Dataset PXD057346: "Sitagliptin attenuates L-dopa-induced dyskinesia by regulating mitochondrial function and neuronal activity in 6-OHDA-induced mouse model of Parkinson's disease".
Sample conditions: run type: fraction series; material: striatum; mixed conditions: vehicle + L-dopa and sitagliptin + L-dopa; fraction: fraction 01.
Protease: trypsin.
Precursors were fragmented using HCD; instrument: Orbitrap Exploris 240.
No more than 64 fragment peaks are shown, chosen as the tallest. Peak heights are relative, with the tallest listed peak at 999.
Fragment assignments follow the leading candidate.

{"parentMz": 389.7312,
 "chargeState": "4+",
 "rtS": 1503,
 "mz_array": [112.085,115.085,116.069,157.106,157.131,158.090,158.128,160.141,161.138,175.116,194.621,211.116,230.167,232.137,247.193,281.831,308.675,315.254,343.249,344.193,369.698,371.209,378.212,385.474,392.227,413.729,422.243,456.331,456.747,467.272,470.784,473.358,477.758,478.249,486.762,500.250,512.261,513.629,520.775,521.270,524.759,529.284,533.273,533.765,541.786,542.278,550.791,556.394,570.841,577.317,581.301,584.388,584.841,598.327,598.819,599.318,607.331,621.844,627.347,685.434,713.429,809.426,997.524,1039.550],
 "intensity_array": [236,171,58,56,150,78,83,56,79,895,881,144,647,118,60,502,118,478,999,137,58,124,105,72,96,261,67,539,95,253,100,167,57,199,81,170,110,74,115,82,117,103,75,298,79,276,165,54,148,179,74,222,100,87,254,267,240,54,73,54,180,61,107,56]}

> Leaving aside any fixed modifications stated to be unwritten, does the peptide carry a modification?
Yes. Reportable: a TMT 6/10/11-plex tag on the N-terminus.

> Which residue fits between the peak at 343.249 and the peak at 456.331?
Gap: 113.082 | Match: leucine or isoleucine (L/I) | Residue mass: 113.084

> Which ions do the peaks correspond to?
immonium R-17	112.09
y1-18	157.11
y1-17	158.09
y1	175.12
y3^2	194.62
tag ion	230.17
y7^3	281.83
y5^2	308.68
a1	315.25
b1	343.25
y3-17	371.21
y6-17^2	378.21
precursor-17^4	385.47
y7-17^2	413.73
y7^2	422.24
b2	456.33
b6^2	470.78
y8-18^2	477.76
y8-17^2	478.25
y8^2	486.76
y4-17	500.25
y9-18^2	541.79
y9-17^2	542.28
y9^2	550.79
a3	556.39
b3	584.39
b8^2	584.84
y10-18^2	598.33
y10-17^2	598.82
y5-17	599.32
y10^2	607.33
a4	685.43
b4	713.43

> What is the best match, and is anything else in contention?
[TMT6plex]-ILQEARVEGRR
Certainty: very strong

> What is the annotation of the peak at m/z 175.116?
The peak at m/z 175.116 is y1: the last residue (R), charge 1+.